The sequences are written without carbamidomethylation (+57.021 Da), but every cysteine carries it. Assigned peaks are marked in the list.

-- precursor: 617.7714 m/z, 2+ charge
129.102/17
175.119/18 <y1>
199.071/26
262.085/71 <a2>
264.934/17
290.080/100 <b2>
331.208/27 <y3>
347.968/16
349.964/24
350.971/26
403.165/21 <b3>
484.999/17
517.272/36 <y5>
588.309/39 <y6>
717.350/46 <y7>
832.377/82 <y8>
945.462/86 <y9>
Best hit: CELDEAGEVGR
Conf.: very high
Modifications: only the fixed ones; Explained intensity: 79%; Residues whose order the peaks leave open: C1-E2, G7-E8, V9-G10

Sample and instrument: Sample details: material: biological traces on historical clothing; extract: SDS-PAGE single band, trypsin digest. Proteolysis was carried out with trypsin. Instrument for these spectra: Orbitrap Astral.